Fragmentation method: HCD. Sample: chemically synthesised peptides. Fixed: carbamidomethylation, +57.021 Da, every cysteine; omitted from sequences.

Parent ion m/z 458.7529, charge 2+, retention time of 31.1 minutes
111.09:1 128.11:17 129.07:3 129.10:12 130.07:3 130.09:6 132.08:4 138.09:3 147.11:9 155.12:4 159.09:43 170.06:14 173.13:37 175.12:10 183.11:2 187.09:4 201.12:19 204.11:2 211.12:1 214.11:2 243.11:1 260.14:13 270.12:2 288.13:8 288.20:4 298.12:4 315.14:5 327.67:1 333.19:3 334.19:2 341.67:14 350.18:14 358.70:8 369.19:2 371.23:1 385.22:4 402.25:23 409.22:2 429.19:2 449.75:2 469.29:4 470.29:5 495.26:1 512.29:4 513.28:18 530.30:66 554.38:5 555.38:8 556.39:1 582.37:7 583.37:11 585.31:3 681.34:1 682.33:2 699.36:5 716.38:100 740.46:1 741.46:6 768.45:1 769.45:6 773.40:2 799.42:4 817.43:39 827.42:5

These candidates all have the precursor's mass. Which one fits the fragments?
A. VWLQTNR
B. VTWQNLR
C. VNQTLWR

Answer: B

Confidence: 0.99
Peak assignments: y5 at 716.38; y4 at 530.30; imm W at 159.09; y6 at 817.43; a2 at 173.13; y3 at 402.25; b2 at 201.12; y4-NH3 at 513.28; y5-NH3^2 at 350.18; TW-CO internal at 260.14; y1 at 175.12; TW internal at 288.13; y5^2 at 358.70; WQ internal at 315.14; y5-NH3 at 699.36; y3-NH3 at 385.22; y6-H2O at 799.42; y2 at 288.20; y4-H2O at 512.29; TW-H2O internal at 270.12; b2-H2O at 183.11; y6^2 at 409.22; b3-H2O at 369.19; parent-H2O^2 at 449.75; WQN internal at 429.19; QN internal at 243.11